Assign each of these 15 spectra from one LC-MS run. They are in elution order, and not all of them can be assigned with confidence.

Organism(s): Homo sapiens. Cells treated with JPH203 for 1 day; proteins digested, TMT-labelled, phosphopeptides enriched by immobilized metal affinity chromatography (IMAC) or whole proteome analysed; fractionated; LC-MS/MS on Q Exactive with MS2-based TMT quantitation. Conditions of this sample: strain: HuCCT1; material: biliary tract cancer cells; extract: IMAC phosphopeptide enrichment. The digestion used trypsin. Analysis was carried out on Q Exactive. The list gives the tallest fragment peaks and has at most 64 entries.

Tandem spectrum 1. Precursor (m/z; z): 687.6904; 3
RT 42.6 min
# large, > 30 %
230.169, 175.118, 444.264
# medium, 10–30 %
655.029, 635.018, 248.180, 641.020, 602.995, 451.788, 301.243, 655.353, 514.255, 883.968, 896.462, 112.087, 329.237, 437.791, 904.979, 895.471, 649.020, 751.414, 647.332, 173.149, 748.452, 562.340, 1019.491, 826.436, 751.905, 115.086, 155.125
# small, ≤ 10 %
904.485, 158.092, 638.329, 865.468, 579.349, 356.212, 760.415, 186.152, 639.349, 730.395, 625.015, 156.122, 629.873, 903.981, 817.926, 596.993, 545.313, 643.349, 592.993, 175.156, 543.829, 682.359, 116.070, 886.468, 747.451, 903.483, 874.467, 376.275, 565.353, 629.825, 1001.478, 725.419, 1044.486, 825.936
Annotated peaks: 230.169 -> tag ion | 175.118 -> y1 | 444.264 -> b2 | 655.029 -> precursor-98^3 | 451.788 -> b4^2 | 301.243 -> a1 | 112.087 -> imm R-17 | 329.237 -> b1 | 751.414 -> b11-98^2 | 158.092 -> y1-17 | 579.349 -> b7^2 | 760.415 -> y12-98^2 | 629.873 -> b8^2 | 817.926 -> y13-98^2 | 545.313 -> b3 | 543.829 -> b6^2
Best match: [+229.1629]-VDTK[+229.1629]PSATSSS[+79.9663]MRR
Confidence: 0.50
Competing matches: [+229.1629]-VDTK[+229.1629]PSATSS[+79.9663]SMRR [0.25]; [+229.1629]-VDTK[+229.1629]PSATS[+79.9663]SSMRR [0.20]
The peaks do not settle the modification site.
Protein's organism: Homo sapiens
Neutral mass: 2060.049 Da

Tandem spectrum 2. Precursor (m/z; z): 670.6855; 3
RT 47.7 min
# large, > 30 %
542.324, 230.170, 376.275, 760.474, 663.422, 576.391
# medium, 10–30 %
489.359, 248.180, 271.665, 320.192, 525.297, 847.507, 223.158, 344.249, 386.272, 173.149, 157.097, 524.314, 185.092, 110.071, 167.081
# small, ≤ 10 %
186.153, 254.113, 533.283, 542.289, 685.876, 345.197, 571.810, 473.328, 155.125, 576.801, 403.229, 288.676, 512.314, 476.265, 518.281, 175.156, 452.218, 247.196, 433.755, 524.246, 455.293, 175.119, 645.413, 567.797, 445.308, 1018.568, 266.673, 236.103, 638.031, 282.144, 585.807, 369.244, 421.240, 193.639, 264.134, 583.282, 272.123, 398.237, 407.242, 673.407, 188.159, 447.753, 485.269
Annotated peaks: 542.324 -> b3-98 | 230.170 -> tag ion | 376.275 -> y1 | 760.474 -> y5 | 663.422 -> y4 | 576.391 -> y3 | 489.359 -> y2 | 271.665 -> b3-98^2 | 320.192 -> b4-98^2 | 847.507 -> y6 | 386.272 -> b1 | 157.097 -> internal PS-28 | 185.092 -> internal PS | 167.081 -> internal PS-18 | 254.113 -> internal SPS-18 | 533.283 -> b9-98^2 | 685.876 -> y12^2 | 576.801 -> b10-98^2 | 476.265 -> b8-98^2 | 452.218 -> b6-18^2 | 524.246 -> internal PPSAGN | 455.293 -> b2-18 | 645.413 -> y4-18 | 445.308 -> a2 | 1018.568 -> y8 | 638.031 -> precursor-98^3 | 282.144 -> internal PPS | 193.639 -> b1^2 | 264.134 -> internal PPS-18 | 272.123 -> internal SPS | 447.753 -> b7-98^2
Best match: [+229.1629]-RSS[+79.9663]PPSAGNSPSSLK[+229.1629]
Confidence: 0.80
Competing matches: [+229.1629]-RS[+79.9663]SPPSAGNSPSSLK[+229.1629] [0.20]
The peaks do not settle the modification site.
Protein's organism: Homo sapiens
Neutral mass: 2009.035 Da

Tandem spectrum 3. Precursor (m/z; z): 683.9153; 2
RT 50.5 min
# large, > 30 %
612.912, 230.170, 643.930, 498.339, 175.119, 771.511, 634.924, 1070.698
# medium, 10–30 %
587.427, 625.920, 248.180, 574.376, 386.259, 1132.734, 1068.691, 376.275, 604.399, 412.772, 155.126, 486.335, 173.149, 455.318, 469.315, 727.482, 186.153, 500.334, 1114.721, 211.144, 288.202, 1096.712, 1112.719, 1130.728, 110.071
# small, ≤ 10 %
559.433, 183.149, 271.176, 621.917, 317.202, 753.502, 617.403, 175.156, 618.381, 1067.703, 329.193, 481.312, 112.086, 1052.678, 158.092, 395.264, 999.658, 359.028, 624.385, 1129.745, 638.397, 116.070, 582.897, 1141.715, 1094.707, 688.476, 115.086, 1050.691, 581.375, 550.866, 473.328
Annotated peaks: 230.170 -> tag ion | 498.339 -> y4 | 175.119 -> y1 | 771.511 -> b3-98 | 634.924 -> precursor-98^2 | 587.427 -> b1 | 288.202 -> y2 | 559.433 -> a1 | 271.176 -> y2-17 | 481.312 -> y4-17 | 112.086 -> imm R-17 | 158.092 -> y1-17 | 688.476 -> b2 | 581.375 -> y5-98
Best match: [+229.1629]-K[+229.1629]TT[+79.9663]PILR
Confidence: 0.98
Competing matches: none close
PTMs: a TMT 6/10/11-plex tag on the N-terminus, a TMT 6/10/11-plex tag on K1 and phosphorylation on T3
Share of listed intensity explained: 37%
Protein's organism: Homo sapiens
Neutral mass: 1365.816 Da

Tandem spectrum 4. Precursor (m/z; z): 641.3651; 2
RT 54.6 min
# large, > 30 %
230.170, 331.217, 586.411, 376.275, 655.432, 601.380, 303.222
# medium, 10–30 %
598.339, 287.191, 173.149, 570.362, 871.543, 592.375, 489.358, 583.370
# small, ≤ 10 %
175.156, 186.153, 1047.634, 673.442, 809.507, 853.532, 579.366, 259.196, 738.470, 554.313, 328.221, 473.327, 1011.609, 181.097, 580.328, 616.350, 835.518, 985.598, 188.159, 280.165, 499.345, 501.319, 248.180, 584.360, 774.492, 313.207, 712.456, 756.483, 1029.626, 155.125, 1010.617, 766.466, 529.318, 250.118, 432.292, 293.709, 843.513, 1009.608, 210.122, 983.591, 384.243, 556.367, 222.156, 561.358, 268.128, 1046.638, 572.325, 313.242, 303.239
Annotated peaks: 230.170 -> tag ion | 586.411 -> y3 | 376.275 -> y1 | 655.432 -> y4-18 | 598.339 -> b4-98 | 871.543 -> y6 | 592.375 -> precursor-98^2 | 489.358 -> y2 | 673.442 -> y4 | 853.532 -> y6-18 | 328.221 -> y4-18^2 | 774.492 -> y5 | 756.483 -> y5-18
Best match: [+229.1629]-T[+79.9663]PTSPIK[+229.1629]
Confidence: 0.75
Competing matches: [+229.1629]-TPTS[+79.9663]PLK[+229.1629] [0.20]
Neutral mass: 1280.716 Da

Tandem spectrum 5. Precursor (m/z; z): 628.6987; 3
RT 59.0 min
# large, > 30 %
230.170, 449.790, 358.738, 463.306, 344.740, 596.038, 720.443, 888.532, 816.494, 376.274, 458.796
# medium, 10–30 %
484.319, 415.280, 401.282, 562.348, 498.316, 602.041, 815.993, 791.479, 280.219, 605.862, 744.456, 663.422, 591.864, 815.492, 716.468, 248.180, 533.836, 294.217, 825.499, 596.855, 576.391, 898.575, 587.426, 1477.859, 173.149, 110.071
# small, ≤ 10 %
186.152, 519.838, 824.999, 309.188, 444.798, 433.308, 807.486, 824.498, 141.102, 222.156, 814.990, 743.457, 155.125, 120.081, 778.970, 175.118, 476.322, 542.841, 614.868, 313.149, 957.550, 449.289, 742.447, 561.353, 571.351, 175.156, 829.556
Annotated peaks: 230.170 -> tag ion | 449.790 -> b4-98^2 | 358.738 -> b2^2 | 463.306 -> y2 | 596.038 -> precursor-98^3 | 720.443 -> y5 | 888.532 -> y7 | 376.274 -> y1 | 415.280 -> b3^2 | 562.348 -> b7-98^2 | 498.316 -> b5-98^2 | 791.479 -> y6 | 605.862 -> b8-98^2 | 663.422 -> y4 | 716.468 -> b2 | 533.836 -> b6-98^2 | 294.217 -> b1^2 | 576.391 -> y3 | 898.575 -> b4-98 | 587.426 -> b1 | 313.149 -> internal PAGS | 957.550 -> y8-98 | 829.556 -> b3
Best match: [+229.1629]-K[+229.1629]ELS[+79.9663]PAGSISK[+229.1629]
Confidence: 0.99
Competing matches: none close
PTMs: a TMT 6/10/11-plex tag on the N-terminus, a TMT 6/10/11-plex tag on K1, phosphorylation on S4 and a TMT 6/10/11-plex tag on K11
Share of listed intensity explained: 58%
Protein's organism: Homo sapiens
Neutral mass: 1883.074 Da

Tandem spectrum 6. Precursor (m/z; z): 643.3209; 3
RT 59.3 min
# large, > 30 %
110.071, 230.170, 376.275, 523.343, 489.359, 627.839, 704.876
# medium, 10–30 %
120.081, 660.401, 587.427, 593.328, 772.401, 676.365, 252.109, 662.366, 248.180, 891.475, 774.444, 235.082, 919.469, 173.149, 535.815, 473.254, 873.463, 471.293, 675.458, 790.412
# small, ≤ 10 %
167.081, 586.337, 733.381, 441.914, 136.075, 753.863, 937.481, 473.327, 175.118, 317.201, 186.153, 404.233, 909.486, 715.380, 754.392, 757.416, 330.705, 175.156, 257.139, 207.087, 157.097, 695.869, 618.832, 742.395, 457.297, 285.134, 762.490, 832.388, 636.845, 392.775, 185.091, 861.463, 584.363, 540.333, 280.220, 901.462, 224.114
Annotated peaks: 110.071 -> imm H | 230.170 -> tag ion | 376.275 -> y1 | 523.343 -> y2 | 120.081 -> imm F | 660.401 -> y3 | 772.401 -> b6-98 | 774.444 -> y4 | 919.469 -> b7-98 | 473.254 -> b3-98 | 586.337 -> b4-98 | 753.863 -> y10-18^2 | 317.201 -> b1 | 404.233 -> b2 | 715.380 -> b5-98 | 757.416 -> y4-17 | 330.705 -> y3^2
Best match: [+229.1629]-SSS[+79.9663]LEGFHNHFK[+229.1629]
Confidence: 0.90
Competing matches: [+229.1629]-SS[+79.9663]SLEGFHNHFK[+229.1629] [0.05]
The peaks do not settle the modification site.
PTMs: a TMT 6/10/11-plex tag on the N-terminus, phosphorylation on S3 and a TMT 6/10/11-plex tag on K12
Share of listed intensity explained: 49%
Protein's organism: Homo sapiens
Neutral mass: 1926.941 Da

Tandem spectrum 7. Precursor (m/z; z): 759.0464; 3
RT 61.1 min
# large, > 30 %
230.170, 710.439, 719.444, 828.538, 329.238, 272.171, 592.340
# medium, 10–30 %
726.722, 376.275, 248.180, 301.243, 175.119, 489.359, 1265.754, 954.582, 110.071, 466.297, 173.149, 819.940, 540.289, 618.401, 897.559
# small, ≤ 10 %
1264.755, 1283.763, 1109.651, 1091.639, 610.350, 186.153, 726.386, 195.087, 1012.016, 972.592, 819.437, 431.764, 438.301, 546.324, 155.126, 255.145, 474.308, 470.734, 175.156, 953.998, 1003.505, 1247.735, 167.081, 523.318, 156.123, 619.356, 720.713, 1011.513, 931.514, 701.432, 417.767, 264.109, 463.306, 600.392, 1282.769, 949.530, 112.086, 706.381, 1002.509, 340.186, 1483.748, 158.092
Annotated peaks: 230.170 -> tag ion | 272.171 -> y2 | 175.119 -> y1 | 540.289 -> y5-98 | 610.350 -> b7-18^2 | 726.386 -> precursor-98^3 | 819.437 -> b10^2 | 431.764 -> b4^2 | 255.145 -> y2-17 | 470.734 -> y8-98^2 | 619.356 -> b7^2 | 112.086 -> imm R-17 | 158.092 -> y1-17
Best match: [+229.1629]-K[+229.1629]MGSIFDREDQAS[+79.9663]PR
Confidence: 0.90
Competing matches: none close
PTMs: a TMT 6/10/11-plex tag on the N-terminus, a TMT 6/10/11-plex tag on K1 and phosphorylation on S13
Share of listed intensity explained: 25%
Protein's organism: Homo sapiens
Neutral mass: 2274.117 Da

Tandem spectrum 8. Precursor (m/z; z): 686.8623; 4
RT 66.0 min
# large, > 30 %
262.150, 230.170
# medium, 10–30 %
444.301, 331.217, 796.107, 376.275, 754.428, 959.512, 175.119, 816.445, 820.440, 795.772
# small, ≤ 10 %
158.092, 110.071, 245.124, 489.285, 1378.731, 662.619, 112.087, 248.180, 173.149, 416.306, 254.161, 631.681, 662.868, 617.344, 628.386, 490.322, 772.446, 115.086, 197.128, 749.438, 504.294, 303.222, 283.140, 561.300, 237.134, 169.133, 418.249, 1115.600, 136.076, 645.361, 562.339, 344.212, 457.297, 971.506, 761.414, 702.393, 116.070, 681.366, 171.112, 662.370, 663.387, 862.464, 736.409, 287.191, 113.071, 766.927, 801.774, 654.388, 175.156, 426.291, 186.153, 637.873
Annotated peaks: 262.150 -> y2 | 230.170 -> tag ion | 444.301 -> b2 | 331.217 -> b1 | 754.428 -> b6-98 | 959.512 -> y9 | 175.119 -> y1 | 820.440 -> y15^2 | 158.092 -> y1-17 | 245.124 -> y2-17 | 662.619 -> precursor-98^4 isotope | 112.087 -> imm R-17 | 416.306 -> a2 | 254.161 -> internal PR | 631.681 -> y17^3 | 662.868 -> precursor-98^4 2nd isotope | 628.386 -> b4 | 504.294 -> b8-98^2 | 303.222 -> a1 | 283.140 -> internal PGQ | 561.300 -> y5 | 645.361 -> b11-98^2 | 761.414 -> y7 | 681.366 -> internal PGQLER | 662.370 -> precursor-98^4 | 862.464 -> y8 | 426.291 -> b2-18
Best match: [+229.1629]-TLPSGS[+79.9663]PRPGQLERPTSLALDSR
Confidence: 0.98
Competing matches: none close
PTMs: a TMT 6/10/11-plex tag on the N-terminus and phosphorylation on S6
Share of listed intensity explained: 62%
Protein's organism: Homo sapiens
Neutral mass: 2743.420 Da

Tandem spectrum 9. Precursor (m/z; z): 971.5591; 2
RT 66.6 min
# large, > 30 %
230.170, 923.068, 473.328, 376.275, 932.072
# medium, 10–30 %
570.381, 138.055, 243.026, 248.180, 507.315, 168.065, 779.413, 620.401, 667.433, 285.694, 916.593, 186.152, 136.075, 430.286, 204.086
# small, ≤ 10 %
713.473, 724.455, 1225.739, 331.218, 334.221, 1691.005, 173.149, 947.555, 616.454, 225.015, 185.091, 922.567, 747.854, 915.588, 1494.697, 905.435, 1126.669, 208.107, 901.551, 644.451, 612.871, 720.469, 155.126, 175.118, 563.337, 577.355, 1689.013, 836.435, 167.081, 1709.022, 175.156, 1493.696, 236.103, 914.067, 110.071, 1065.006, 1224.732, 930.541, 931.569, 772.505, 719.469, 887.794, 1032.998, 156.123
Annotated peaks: 230.170 -> tag ion | 376.275 -> y1 | 507.315 -> y2 | 620.401 -> y3 | 713.473 -> b3-98 | 616.454 -> a2 | 922.567 -> precursor-98^2 | 915.588 -> y6 | 644.451 -> b2 | 612.871 -> b8-98^2 | 563.337 -> b7-98^2 | 1224.732 -> b8-98 | 719.469 -> y4
Best match: [+229.1629]-GK[+229.1629]S[+79.9663]SEPVVIMK[+229.1629]
Confidence: 0.55
Competing matches: [+229.1629]-GK[+229.1629]SS[+79.9663]EPVVIMK[+229.1629] [0.45]
The peaks do not settle the modification site.
Protein's organism: Homo sapiens
Neutral mass: 1941.104 Da

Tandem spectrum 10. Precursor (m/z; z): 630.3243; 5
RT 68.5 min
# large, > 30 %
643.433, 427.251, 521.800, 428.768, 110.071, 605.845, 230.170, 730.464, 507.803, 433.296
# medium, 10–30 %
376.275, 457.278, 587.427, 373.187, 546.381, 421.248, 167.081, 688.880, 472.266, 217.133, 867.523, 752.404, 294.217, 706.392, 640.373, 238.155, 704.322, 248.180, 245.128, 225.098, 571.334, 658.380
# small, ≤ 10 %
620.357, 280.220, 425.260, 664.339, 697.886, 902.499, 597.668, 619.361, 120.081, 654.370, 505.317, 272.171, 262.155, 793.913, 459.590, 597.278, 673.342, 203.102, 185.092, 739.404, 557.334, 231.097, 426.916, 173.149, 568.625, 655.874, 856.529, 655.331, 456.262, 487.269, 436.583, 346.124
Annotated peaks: 643.433 -> y4 | 521.800 -> b6^2 | 428.768 -> b4^2 | 110.071 -> imm H | 605.845 -> b8-98^2 | 230.170 -> tag ion | 730.464 -> y5 | 433.296 -> y2 | 376.275 -> y1 | 457.278 -> b5^2 | 587.427 -> b1 | 373.187 -> internal PFQ | 546.381 -> y3 | 167.081 -> internal PS-18 | 217.133 -> internal PF-28 | 867.523 -> y6 | 294.217 -> b1^2 | 245.128 -> internal PF | 225.098 -> internal HS | 571.334 -> b7^2 | 620.357 -> y9^2 | 425.260 -> y6-18^2 | 697.886 -> b10-98^2 | 120.081 -> imm F | 654.370 -> b9-98^2 | 597.278 -> internal PFQHS | 203.102 -> internal TE-28 | 185.092 -> internal PS | 231.097 -> internal TE | 655.874 -> y10^2 | 856.529 -> b4 | 346.124 -> internal TED
Best match: [+229.1629]-K[+229.1629]PGDGEVS[+79.9663]PSTEDAPFQHSPLGK[+229.1629]
Confidence: 0.99
Competing matches: none close
PTMs: a TMT 6/10/11-plex tag on the N-terminus, a TMT 6/10/11-plex tag on K1, phosphorylation on S8 and a TMT 6/10/11-plex tag on K23
Share of listed intensity explained: 65%
Protein's organism: Homo sapiens
Neutral mass: 3146.585 Da

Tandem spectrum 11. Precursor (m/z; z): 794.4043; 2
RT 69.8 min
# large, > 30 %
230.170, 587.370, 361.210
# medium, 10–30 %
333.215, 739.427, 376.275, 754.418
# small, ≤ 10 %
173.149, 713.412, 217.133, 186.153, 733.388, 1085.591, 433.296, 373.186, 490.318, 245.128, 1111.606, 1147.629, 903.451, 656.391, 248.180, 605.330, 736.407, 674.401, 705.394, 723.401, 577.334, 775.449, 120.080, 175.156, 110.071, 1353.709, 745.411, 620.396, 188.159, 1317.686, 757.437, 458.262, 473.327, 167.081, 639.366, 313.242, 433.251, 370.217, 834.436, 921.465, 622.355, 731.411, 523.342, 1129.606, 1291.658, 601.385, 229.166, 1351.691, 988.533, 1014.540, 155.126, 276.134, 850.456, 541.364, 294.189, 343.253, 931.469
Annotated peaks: 230.170 -> tag ion | 587.370 -> y4 | 361.210 -> b1 | 333.215 -> a1 | 376.275 -> y1 | 733.388 -> b4 | 433.296 -> y2 | 373.186 -> internal PFQ | 490.318 -> y3 | 903.451 -> b6-98 | 656.391 -> y5-98 | 605.330 -> b3 | 705.394 -> a4 | 577.334 -> a3 | 120.080 -> imm F | 745.411 -> precursor-98^2 | 757.437 -> y6-98 | 458.262 -> b2 | 834.436 -> b5
Best match: [+229.1629]-MPFQTS[+79.9663]PGGK[+229.1629]
Confidence: 0.90
Competing matches: [+229.1629]-MPFQT[+79.9663]SPGGK[+229.1629] [0.05]
The peaks do not settle the modification site.
PTMs: a TMT 6/10/11-plex tag on the N-terminus, phosphorylation on S6 and a TMT 6/10/11-plex tag on K10
Share of listed intensity explained: 62%
Protein's organism: Homo sapiens
Neutral mass: 1586.794 Da

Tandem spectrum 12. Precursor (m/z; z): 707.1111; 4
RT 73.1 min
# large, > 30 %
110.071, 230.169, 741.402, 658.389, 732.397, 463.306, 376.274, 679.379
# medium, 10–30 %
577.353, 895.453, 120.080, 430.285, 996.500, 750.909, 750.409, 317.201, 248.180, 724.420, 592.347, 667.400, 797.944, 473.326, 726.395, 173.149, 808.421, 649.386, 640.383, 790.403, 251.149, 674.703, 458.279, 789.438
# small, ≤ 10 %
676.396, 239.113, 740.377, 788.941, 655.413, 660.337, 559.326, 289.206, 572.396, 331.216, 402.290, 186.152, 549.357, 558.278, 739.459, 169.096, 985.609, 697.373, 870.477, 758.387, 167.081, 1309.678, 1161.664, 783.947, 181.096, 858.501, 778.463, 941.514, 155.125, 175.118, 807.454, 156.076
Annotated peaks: 110.071 -> imm H | 230.169 -> tag ion | 741.402 -> b9-98^2 | 463.306 -> y2 | 376.274 -> y1 | 679.379 -> y4 | 577.353 -> b3 | 895.453 -> y6 | 120.080 -> imm F | 430.285 -> b2 | 996.500 -> y7 | 317.201 -> b1 | 724.420 -> b4 | 592.347 -> y3 | 797.944 -> b10-98^2 | 808.421 -> y5 | 251.149 -> internal IH | 239.113 -> internal HT | 289.206 -> a1 | 402.290 -> a2 | 549.357 -> a3 | 558.278 -> y8-18^2
Best match: [+229.1629]-SLFFS[+79.9663]SK[+229.1629]EDIHTSESESK[+229.1629]
Confidence: 0.55
Competing matches: [+229.1629]-SLFFSS[+79.9663]K[+229.1629]EDIHTSESESK[+229.1629] [0.40]
The peaks do not settle the modification site.
Protein's organism: Homo sapiens
Neutral mass: 2824.415 Da

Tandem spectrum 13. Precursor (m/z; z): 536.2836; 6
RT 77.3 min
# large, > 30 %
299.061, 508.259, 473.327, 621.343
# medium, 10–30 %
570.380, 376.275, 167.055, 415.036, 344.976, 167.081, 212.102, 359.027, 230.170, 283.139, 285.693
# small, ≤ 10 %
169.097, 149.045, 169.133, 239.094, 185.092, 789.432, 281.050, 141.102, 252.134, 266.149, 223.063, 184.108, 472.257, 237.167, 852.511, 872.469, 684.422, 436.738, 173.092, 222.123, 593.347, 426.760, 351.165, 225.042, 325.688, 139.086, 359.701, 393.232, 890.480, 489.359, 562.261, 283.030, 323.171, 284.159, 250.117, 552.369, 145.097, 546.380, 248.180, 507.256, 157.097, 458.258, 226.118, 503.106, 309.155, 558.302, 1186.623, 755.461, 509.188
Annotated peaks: 508.259 -> b2 | 473.327 -> y2 | 621.343 -> b3 | 570.380 -> y3 | 376.275 -> y1 | 230.170 -> tag ion | 283.139 -> internal PAN | 285.693 -> y3^2 | 789.432 -> b5 | 266.149 -> internal VPS-18 | 237.167 -> y2^2 | 852.511 -> y6 | 872.469 -> b6-98 | 684.422 -> y4 | 593.347 -> a3 | 426.760 -> y6^2 | 393.232 -> b1 | 284.159 -> internal VPS | 552.369 -> y3-18 | 507.256 -> internal PTPNP | 309.155 -> internal PNP | 1186.623 -> b10-98 | 755.461 -> y5
Best match: [+229.1629]-YDIPAT[+79.9663]AATATSPTPNPVPSVPANPPK[+229.1629]
Confidence: 0.65
Competing matches: [+229.1629]-YDIPATAATATS[+79.9663]PTPNPVPSVPANPPK[+229.1629] [0.10]; [+229.1629]-YDIPATAAT[+79.9663]ATSPTPNPVPSVPANPPK[+229.1629] [0.05]; [+229.1629]-YDIPATAATATSPT[+79.9663]PNPVPSVPANPPK[+229.1629] [0.05]; something else [0.15]
The peaks do not settle the modification site.
Protein's organism: Homo sapiens
Neutral mass: 3211.658 Da

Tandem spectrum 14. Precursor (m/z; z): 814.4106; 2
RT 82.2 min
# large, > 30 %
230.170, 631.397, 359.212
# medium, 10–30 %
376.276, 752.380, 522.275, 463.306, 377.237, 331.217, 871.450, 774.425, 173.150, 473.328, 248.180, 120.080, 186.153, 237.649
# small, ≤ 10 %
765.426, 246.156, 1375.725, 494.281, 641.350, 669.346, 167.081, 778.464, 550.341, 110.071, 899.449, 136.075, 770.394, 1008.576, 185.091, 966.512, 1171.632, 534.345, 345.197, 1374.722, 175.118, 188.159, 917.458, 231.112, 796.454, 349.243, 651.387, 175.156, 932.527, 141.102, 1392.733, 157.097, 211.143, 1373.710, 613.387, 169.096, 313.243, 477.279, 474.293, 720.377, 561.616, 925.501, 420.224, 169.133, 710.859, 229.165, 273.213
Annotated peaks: 230.170 -> tag ion | 631.397 -> y4 | 359.212 -> b1 | 376.276 -> y1 | 752.380 -> b4-98 | 522.275 -> b2 | 463.306 -> y2 | 331.217 -> a1 | 120.080 -> imm F | 765.426 -> precursor-98^2 | 494.281 -> a2 | 641.350 -> a3 | 669.346 -> b3 | 778.464 -> y5 | 899.449 -> b5-98 | 136.075 -> imm Y | 1008.576 -> y7-98 | 1171.632 -> y8-98 | 534.345 -> y3 | 141.102 -> internal PA-28 | 613.387 -> y4-18 | 169.096 -> internal PA
Best match: [+229.1629]-EYFT[+79.9663]FPASK[+229.1629]
Confidence: 0.99
Competing matches: none close
PTMs: a TMT 6/10/11-plex tag on the N-terminus, phosphorylation on T4 and a TMT 6/10/11-plex tag on K9
Share of listed intensity explained: 59%
Protein's organism: Homo sapiens
Neutral mass: 1626.807 Da

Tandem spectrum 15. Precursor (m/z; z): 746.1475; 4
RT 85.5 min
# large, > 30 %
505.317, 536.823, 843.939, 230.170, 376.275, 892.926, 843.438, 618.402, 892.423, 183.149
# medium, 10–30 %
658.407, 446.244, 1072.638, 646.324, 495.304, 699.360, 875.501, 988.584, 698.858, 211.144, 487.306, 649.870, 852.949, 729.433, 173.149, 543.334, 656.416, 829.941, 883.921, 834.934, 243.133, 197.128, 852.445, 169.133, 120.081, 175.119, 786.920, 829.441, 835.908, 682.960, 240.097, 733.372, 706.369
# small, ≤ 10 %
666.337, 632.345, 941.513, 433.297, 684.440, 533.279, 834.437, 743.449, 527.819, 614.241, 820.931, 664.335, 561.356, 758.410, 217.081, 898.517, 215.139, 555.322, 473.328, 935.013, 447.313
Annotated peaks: 505.317 -> y2 | 536.823 -> b6-98^2 | 843.939 -> b12-98^2 isotope | 230.170 -> tag ion | 376.275 -> y1 | 892.926 -> b12^2 isotope | 843.438 -> b12-98^2 | 618.402 -> y3 | 892.423 -> b12^2 | 183.149 -> internal PL-28 | 446.244 -> b2 | 1072.638 -> b6-98 | 495.304 -> b5^2 | 699.360 -> b8^2 isotope | 875.501 -> y5 | 988.584 -> y6 | 698.858 -> b8^2 | 211.144 -> internal PL | 487.306 -> y2-18 | 649.870 -> b8-98^2 | 729.433 -> y4-17 | 883.921 -> b12-17^2 | 243.133 -> internal LE | 733.372 -> b9-18^2 | 632.345 -> b4 | 533.279 -> b3 | 614.241 -> internal PESEGN | 217.081 -> internal ES | 215.139 -> internal LE-28
Best match: [+229.1629]-TDSVK[+229.1629]T[+79.9663]PESEGNPLLEQLEK[+229.1629]
Confidence: 0.99
Competing matches: none close
PTMs: a TMT 6/10/11-plex tag on the N-terminus, a TMT 6/10/11-plex tag on K5, phosphorylation on T6 and a TMT 6/10/11-plex tag on K20
Share of listed intensity explained: 70%
Protein's organism: Homo sapiens
Neutral mass: 2980.561 Da